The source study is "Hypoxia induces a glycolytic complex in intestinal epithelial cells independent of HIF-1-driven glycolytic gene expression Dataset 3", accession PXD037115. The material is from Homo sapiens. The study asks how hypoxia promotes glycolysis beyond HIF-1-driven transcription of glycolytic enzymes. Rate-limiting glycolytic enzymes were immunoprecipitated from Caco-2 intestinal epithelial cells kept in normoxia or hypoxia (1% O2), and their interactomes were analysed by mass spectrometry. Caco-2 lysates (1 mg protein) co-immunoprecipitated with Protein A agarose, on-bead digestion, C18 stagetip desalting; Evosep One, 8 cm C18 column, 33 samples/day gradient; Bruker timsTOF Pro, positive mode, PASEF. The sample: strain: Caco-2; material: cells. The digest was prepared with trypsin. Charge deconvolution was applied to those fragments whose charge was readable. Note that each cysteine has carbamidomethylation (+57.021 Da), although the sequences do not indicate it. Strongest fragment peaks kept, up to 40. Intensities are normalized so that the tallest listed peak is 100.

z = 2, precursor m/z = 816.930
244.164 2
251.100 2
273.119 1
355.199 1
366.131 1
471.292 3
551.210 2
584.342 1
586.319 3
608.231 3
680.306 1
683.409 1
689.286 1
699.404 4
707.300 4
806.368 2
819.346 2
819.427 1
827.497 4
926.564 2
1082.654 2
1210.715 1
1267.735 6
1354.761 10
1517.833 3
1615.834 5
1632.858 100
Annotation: 244.164 -> y2 +PK, 471.292 -> y4 +VQ, 586.319 -> y5 +D, 699.404 -> y6 +L, 827.497 -> y7 +K, 926.564 -> y8 +V, 1082.654 -> y10 +GV, 1210.715 -> y11 +Q, 1267.735 -> y12 +G, 1354.761 -> y13 +S, 1517.833 -> y14 +Y, 366.131 -> b3 +DYS, 551.210 -> b5 +GQ, 608.231 -> b6 +G, 707.300 -> b7 +V, 806.368 -> b8 +V, 355.199 -> y3-NH3, 689.286 -> b7-H2O, 251.100 -> a2, 1632.858 -> parent, 273.119 -> internal SGQ
Best match: DYSGQGVVKLDVQPK, probability 0.99
Intensity explained: 93%
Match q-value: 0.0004
Protein: WD repeat-containing protein 1 (WDR1, O75083)
Position in protein: 397-411
Taxon: Homo sapiens
Observed mass: 1631.845 Da
Residues whose order the peaks leave open: V12-Q13, P14-K15